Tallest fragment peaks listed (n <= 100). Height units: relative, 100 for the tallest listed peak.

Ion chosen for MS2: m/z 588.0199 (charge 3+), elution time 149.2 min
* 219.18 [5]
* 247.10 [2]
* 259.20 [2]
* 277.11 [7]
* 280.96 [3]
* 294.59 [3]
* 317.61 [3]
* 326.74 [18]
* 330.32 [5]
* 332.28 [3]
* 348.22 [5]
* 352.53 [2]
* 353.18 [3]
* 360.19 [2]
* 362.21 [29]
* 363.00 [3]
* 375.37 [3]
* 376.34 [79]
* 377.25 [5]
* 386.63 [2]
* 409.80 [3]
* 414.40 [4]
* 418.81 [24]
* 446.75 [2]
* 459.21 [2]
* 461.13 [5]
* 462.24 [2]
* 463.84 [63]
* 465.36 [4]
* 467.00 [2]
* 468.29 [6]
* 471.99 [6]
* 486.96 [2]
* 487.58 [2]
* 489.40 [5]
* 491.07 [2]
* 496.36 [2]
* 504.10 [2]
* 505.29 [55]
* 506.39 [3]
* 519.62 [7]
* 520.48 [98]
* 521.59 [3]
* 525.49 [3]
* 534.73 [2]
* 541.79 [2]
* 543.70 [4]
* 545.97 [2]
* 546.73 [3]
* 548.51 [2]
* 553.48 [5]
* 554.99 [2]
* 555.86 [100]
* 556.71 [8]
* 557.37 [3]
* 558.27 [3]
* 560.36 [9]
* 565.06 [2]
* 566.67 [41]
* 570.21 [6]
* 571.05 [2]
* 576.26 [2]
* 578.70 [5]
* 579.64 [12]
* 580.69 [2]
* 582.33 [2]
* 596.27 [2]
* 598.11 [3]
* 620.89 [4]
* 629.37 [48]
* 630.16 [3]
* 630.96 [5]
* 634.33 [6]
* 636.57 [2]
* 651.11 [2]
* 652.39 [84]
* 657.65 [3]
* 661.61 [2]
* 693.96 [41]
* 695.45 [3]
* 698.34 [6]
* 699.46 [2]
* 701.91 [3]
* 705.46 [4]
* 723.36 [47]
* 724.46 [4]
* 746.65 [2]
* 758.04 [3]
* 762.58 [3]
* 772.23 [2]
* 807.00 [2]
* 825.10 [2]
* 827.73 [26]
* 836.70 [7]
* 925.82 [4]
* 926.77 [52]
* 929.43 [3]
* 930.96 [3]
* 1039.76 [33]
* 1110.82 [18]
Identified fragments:
  376.34 y1 +K[TMT6plex]
  505.29 y2 +E
  652.39 y3 +M[Oxidation]
  326.74 y3++
  723.36 y4 +A
  362.21 y4++
  836.70 y5 +L
  418.81 y5++
  827.73 b5
  926.77 b6 +V
  463.84 b6++
  1039.76 b7 +L
  520.48 b7++
  1110.82 b8 +A
  555.86 b8++
  629.37 b9++ +M[Oxidation]
  693.96 b10++ +E
  377.25 y1 iso1
  506.39 y2 iso1
  724.46 y4 iso1
Matches:
* [TMT6plex]-ELLLEVLAM[Oxidation]EK[TMT6plex] (prob. 0.99)
PTMs: a TMT 6/10/11-plex tag on the N-terminus, oxidation on M9 and a TMT 6/10/11-plex tag on K11 | Explained intensity: 73% | Backbone bonds with an ion: 6 of 10 | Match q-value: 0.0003 | Source protein: Niemann-Pick type protein 1B (PAPYR_1949, A0ABQ8UVJ2) | Residues: 409-419 | Precursor neutral mass: 1761.038 Da

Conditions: Species sampled: Paratrimastix pyriformis. The sample: material: cells; tmt channels: differential centrifugation subcellular fractions (LOPIT). Peptides were produced with trypsin as the protease. The measurements used Orbitrap Fusion as the mass spectrometer and CID for fragmentation. Fragments were measured at unit resolution, so match them within 0.5 m/z.